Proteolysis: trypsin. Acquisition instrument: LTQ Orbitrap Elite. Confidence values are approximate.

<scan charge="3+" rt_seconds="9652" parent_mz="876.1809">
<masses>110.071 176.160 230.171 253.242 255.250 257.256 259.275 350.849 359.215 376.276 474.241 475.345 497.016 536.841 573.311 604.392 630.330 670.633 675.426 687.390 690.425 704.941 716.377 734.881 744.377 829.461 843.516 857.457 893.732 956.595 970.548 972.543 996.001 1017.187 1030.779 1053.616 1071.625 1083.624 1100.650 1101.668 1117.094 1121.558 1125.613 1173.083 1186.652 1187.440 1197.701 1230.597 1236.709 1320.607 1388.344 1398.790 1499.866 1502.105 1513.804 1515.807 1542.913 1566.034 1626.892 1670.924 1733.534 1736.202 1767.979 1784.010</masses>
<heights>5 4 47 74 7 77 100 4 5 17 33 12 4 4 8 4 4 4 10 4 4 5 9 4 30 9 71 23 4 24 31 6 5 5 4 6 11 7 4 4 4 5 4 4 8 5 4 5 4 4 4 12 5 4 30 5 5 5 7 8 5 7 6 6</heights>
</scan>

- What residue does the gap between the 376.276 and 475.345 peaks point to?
  The gap comes to 99.069. The residue that fits is valine (V), residue mass 99.068.

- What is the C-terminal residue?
  The residue is lysine (K).

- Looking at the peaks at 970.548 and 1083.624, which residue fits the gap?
  The gap comes to 113.076. The residue that fits is leucine or isoleucine (L/I), residue mass 113.084.

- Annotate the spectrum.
  376.28 [y1], 475.35 [y2], 604.39 [y3], 675.43 [y4], 843.52 [y6], 956.60 [y7], 1071.63 [y8], 1186.65 [y9], 359.22 [b1], 474.24 [b2], 573.31 [b3], 630.33 [b4], 744.38 [b5], 857.46 [b6], 970.55 [b7], 1083.62 [b8], 1670.92 [b11], 1784.01 [b12], 1053.62 [y8-H2O], 716.38 [a5], 829.46 [a6], 230.17 [tag ion]

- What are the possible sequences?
  [TMT6plex]-EDVGNLILK[TMT6plex]DDLPAAEVK[TMT6plex] - 99%